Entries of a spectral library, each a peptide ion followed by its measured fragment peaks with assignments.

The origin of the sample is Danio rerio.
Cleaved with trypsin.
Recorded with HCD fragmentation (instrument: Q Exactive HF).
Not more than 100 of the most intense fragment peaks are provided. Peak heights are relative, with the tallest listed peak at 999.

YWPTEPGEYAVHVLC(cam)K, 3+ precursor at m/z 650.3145
{110.072, 204} immonium H,
{120.081, 302},
{129.103, 200} y1-18,
{130.066, 79},
{130.087, 90} y1-17,
{132.081, 89},
{136.076, 712} immonium Y,
{143.118, 56},
{147.113, 267} y1,
{159.092, 211} immonium W,
{171.113, 174},
{171.150, 51},
{172.072, 86},
{175.087, 108},
{175.119, 113},
{181.097, 305},
{185.129, 51},
{187.088, 141},
{187.145, 167},
{191.082, 999},
{199.108, 162},
{199.181, 55},
{201.124, 92},
{215.139, 120},
{219.077, 86},
{221.104, 60},
{221.130, 73},
{229.119, 75},
{231.099, 51},
{239.114, 86},
{249.098, 91},
{249.125, 115},
{255.110, 80},
{260.199, 47},
{261.973, 121},
{263.141, 53},
{267.110, 129},
{268.167, 69},
{273.121, 101},
{284.126, 94} internal EPG,
{286.177, 90},
{301.431, 77},
{307.144, 195} y2,
{310.140, 409} internal PTE-18,
{320.126, 145},
{322.156, 702} a2,
{322.196, 49},
{328.151, 265} internal PTE,
{330.166, 47},
{338.146, 77},
{350.151, 344} b2,
{366.142, 110},
{400.231, 125},
{420.230, 198} y3,
{467.193, 54},
{503.308, 56},
{519.299, 122} y4,
{533.935, 106} y14^3,
{534.267, 123} y14^3 13C,
{535.309, 74},
{563.299, 108},
{587.333, 65},
{632.844, 52},
{633.327, 78},
{636.825, 574} y11^2,
{641.346, 96},
{641.845, 103},
{656.354, 222} y5,
{692.342, 270} y12-18^2,
{701.350, 56} y12^2,
{736.444, 64},
{754.352, 71},
{755.416, 77} y6,
{767.397, 69},
{768.397, 75},
{791.395, 65} y14-18^2,
{798.478, 52},
{800.393, 346} y14^2,
{825.437, 90},
{826.456, 160} y7,
{849.528, 67},
{853.426, 129},
{854.414, 50},
{896.467, 47},
{913.495, 168},
{914.498, 239},
{915.519, 104},
{924.511, 74},
{962.612, 90},
{966.511, 104},
{978.319, 55},
{989.519, 142} y8,
{1027.590, 143},
{1033.658, 116},
{1054.470, 48},
{1073.527, 88},
{1101.499, 53},
{1175.583, 65} y10,
{1272.645, 541} y11,
{1401.680, 49} y12
Conf.: confident, 99%

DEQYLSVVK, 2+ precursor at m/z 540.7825
{110.072, 656},
{120.082, 439},
{127.087, 171},
{129.103, 999} y1-18,
{130.066, 74},
{130.086, 235} y1-17,
{136.076, 995} immonium Y,
{143.119, 151},
{147.113, 454} y1,
{155.081, 78},
{157.062, 72},
{157.134, 96},
{159.092, 132},
{167.094, 70},
{169.098, 151},
{173.093, 172},
{173.129, 66},
{175.090, 107},
{175.120, 335},
{181.061, 138},
{182.044, 75},
{183.113, 129},
{183.150, 184},
{185.092, 67},
{185.164, 98},
{186.124, 437},
{187.109, 68},
{197.128, 77},
{199.072, 299},
{201.124, 107},
{211.145, 87},
{212.792, 247},
{212.817, 155},
{214.120, 88},
{217.083, 717} a2,
{221.104, 720},
{221.643, 225},
{226.119, 219},
{230.114, 111},
{242.151, 92},
{244.130, 88},
{244.167, 110},
{245.078, 325} b2,
{246.182, 221} y2,
{250.154, 173},
{258.147, 67},
{261.157, 70},
{262.102, 69},
{262.151, 65},
{266.149, 96},
{282.121, 196},
{284.160, 101},
{286.177, 78} internal SVV,
{301.428, 100},
{310.179, 85},
{327.184, 68},
{345.226, 98},
{346.178, 67},
{373.136, 118} b3,
{382.684, 114},
{402.246, 98},
{409.742, 157} y7-18^2,
{423.197, 70},
{425.215, 203},
{432.284, 269} y4,
{442.213, 90},
{442.277, 461},
{445.248, 70},
{465.246, 84},
{481.283, 81},
{496.287, 74},
{499.300, 562},
{520.287, 95},
{521.249, 84},
{524.286, 85},
{545.367, 284} y5,
{548.279, 93},
{556.324, 84},
{583.290, 87},
{627.303, 150},
{633.323, 291},
{638.325, 98},
{653.368, 280},
{662.365, 261},
{695.338, 70},
{708.436, 421} y6,
{711.334, 116},
{725.345, 111},
{746.348, 192},
{777.390, 114},
{819.461, 169} y7-17,
{836.490, 188} y7,
{869.388, 93},
{879.430, 76},
{883.418, 191},
{895.449, 70},
{902.396, 71},
{959.429, 127},
{982.481, 122},
{1025.494, 77}
Conf.: confident, 99%

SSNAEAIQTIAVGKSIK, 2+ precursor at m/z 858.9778
{110.071, 169},
{120.168, 110},
{129.102, 301} y1-18,
{136.076, 212},
{147.113, 204} y1,
{169.133, 126},
{175.120, 242},
{178.055, 140},
{193.099, 141},
{213.686, 785},
{235.144, 269},
{261.156, 238},
{268.167, 324},
{271.104, 133} b3-18,
{272.167, 141},
{289.114, 251} b3,
{301.455, 128},
{313.225, 147},
{347.227, 330} y3,
{349.188, 136},
{360.154, 347} b4,
{374.733, 140},
{391.199, 225},
{489.195, 208} b5,
{522.312, 179},
{532.346, 517} y5,
{542.223, 245} b6-18,
{543.212, 196} b6-17,
{560.231, 442} b6,
{576.261, 187},
{631.415, 323} y6,
{645.324, 188},
{702.457, 640} y7,
{703.442, 155},
{742.353, 149},
{794.407, 150},
{807.878, 426},
{815.543, 246} y8,
{916.583, 601} y9,
{1027.616, 284} y10-17,
{1044.644, 999} y10,
{1157.733, 554} y11,
{1185.541, 133},
{1191.677, 195},
{1228.782, 609} y12,
{1229.763, 429},
{1262.485, 178},
{1357.814, 192} y13,
{1358.809, 364}
Conf.: confident, 99%

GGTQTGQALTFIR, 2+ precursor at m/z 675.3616
{110.072, 999},
{115.716, 60},
{120.081, 717} immonium F,
{129.103, 235},
{130.087, 82},
{136.076, 341},
{146.060, 84},
{147.112, 136},
{158.094, 83} y1-17,
{159.077, 77},
{170.093, 100},
{171.150, 134},
{175.120, 403} y1,
{177.103, 310},
{185.165, 106},
{191.118, 180},
{192.102, 98},
{197.129, 151},
{198.088, 101} b3-18,
{201.124, 105},
{202.082, 129},
{205.098, 85},
{212.103, 245},
{215.115, 145},
{216.098, 98} b3,
{219.113, 264},
{221.103, 212},
{226.121, 93},
{227.104, 153},
{230.114, 138},
{231.112, 78},
{235.143, 76},
{246.179, 79},
{268.165, 140},
{270.145, 87},
{301.151, 192},
{301.449, 127},
{312.173, 69},
{326.148, 130} b4-18,
{339.167, 231},
{357.225, 114},
{371.177, 143},
{385.198, 166},
{389.183, 124},
{397.209, 112},
{410.171, 97},
{410.243, 90},
{413.194, 229},
{421.222, 138},
{434.217, 209},
{435.277, 101} y3,
{448.214, 259},
{455.246, 85},
{520.253, 111},
{536.319, 251} y4,
{568.326, 149},
{591.305, 95},
{609.336, 81} y11-18^2,
{623.292, 153},
{625.293, 233},
{626.351, 239},
{649.406, 205} y5,
{657.323, 96},
{666.338, 106},
{667.319, 171},
{687.349, 143},
{696.339, 117},
{720.442, 378} y6,
{729.430, 160},
{738.360, 120},
{758.365, 194},
{773.888, 133},
{788.386, 249},
{789.409, 88},
{793.370, 88},
{806.389, 141},
{843.404, 212},
{848.495, 245} y7,
{852.388, 212},
{856.383, 96},
{877.424, 113},
{878.435, 247},
{888.500, 109} y8-17,
{894.421, 357},
{895.425, 409},
{905.526, 747} y8,
{909.544, 92},
{935.457, 311},
{936.447, 158},
{951.450, 438},
{952.441, 196},
{1006.567, 739} y9,
{1015.458, 246},
{1016.440, 166},
{1048.542, 191},
{1064.550, 118},
{1128.522, 100},
{1131.547, 99}
Conf.: confident, 99%

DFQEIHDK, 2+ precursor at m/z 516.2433
{110.072, 142} immonium H,
{115.086, 55},
{120.081, 123} immonium F,
{129.103, 542} y1-18,
{130.087, 159} y1-17,
{136.076, 133},
{143.117, 29},
{147.113, 270} y1,
{158.092, 27},
{159.112, 37},
{169.134, 82},
{171.112, 54},
{175.120, 187},
{183.114, 71},
{187.107, 54},
{187.144, 32},
{197.128, 66},
{199.107, 41},
{201.122, 40},
{202.083, 179},
{212.139, 27},
{212.940, 41},
{212.960, 41},
{213.161, 50},
{215.140, 497},
{217.097, 30},
{225.122, 43},
{226.119, 191},
{228.133, 44},
{230.150, 81},
{235.108, 426} a2,
{248.161, 194},
{253.091, 33},
{258.144, 35},
{260.198, 68},
{262.138, 49} y2,
{263.101, 40} b2,
{270.181, 102},
{272.133, 48},
{296.194, 38},
{298.177, 79},
{301.148, 27},
{302.152, 31},
{304.202, 47},
{309.153, 41},
{324.193, 79},
{327.168, 95},
{342.256, 31},
{359.191, 27},
{376.681, 53} y6-17^2,
{397.245, 58},
{399.201, 111} y3,
{401.707, 72},
{423.719, 35},
{438.230, 40},
{455.256, 49},
{458.727, 37} y7^2,
{459.239, 40},
{460.250, 68},
{473.273, 681},
{480.264, 431},
{487.257, 114},
{498.271, 87},
{499.265, 131},
{507.791, 66},
{508.264, 46},
{512.279, 53} y4,
{520.201, 27} b4,
{532.308, 47},
{560.308, 304},
{606.252, 28},
{618.319, 45},
{623.309, 30} y5-18,
{636.336, 198},
{641.329, 109} y5,
{642.319, 38},
{646.320, 202},
{700.353, 35},
{712.373, 58},
{723.393, 47},
{735.405, 152},
{745.388, 57},
{751.364, 49} y6-18,
{752.359, 128} y6-17,
{769.383, 130} y6,
{770.369, 42},
{772.346, 76},
{785.427, 56},
{789.404, 29},
{802.410, 33},
{818.433, 42},
{828.433, 66},
{833.438, 58},
{836.441, 44},
{846.436, 142},
{904.477, 59},
{915.497, 100},
{941.511, 183},
{959.522, 999},
{960.509, 31}
Conf.: confident, 99%